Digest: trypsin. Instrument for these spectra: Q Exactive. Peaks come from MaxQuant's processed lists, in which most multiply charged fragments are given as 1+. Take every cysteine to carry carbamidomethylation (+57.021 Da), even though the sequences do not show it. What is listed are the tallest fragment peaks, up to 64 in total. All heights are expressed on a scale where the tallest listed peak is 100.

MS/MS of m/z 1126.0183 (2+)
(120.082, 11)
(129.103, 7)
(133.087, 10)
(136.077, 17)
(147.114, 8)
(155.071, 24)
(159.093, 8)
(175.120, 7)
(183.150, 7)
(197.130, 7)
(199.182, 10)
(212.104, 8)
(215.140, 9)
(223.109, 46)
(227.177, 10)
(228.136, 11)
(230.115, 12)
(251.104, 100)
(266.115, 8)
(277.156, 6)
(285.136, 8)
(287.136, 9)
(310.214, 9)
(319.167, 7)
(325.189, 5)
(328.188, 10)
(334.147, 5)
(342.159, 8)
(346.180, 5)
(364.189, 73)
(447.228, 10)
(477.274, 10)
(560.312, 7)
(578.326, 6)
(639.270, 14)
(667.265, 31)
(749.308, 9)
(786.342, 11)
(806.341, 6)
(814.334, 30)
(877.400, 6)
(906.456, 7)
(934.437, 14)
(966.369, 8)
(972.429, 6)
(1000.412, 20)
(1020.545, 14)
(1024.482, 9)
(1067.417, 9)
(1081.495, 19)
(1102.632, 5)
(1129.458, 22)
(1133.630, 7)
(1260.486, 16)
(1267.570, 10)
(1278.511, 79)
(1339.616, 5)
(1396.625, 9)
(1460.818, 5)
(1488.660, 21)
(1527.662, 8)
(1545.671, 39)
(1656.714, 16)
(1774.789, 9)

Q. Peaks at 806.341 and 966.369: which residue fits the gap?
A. Gap: 160.028 | Match: cysteine (C) with carbamidomethylation | Residue mass: 160.031

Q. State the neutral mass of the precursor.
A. Result 2250.022 Da; calc: (m/z − 1.00728) × 2.

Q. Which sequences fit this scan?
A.
#1 SYILTQGPLPNTCGHFWEM (near certain, 99%)

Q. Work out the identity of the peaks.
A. immonium F = 120.082, immonium Y = 136.077, immonium W = 159.093, int(LT-H2O) = 197.130, int(IL-CO) = 199.182, int(PN) = 212.104, int(LT) = 215.140, a2 = 223.109, int(IL) = 227.177, int(TQ) = 230.115, b2 = 251.104, int(YI) = 277.156, int(HF) = 285.136, int(TQG) = 287.136, int(LPN) = 325.189, int(GHF) = 342.159, b3-H2O = 346.180, b3 = 364.189, b4 = 477.274, b5-H2O = 560.312, b5 = 578.326, int(PNTCGH) = 667.265, y5 = 749.308, y6 = 806.341, y7 = 966.369, y8 = 1067.417, y10-H2O = 1260.486, y10 = 1278.511, y12 = 1488.660, y13-H2O = 1527.662, y13 = 1545.671, y14-NH3 = 1656.714, y15 = 1774.789

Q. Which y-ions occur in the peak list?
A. y5, y6, y7, y8, y10, y12, y13 and y15.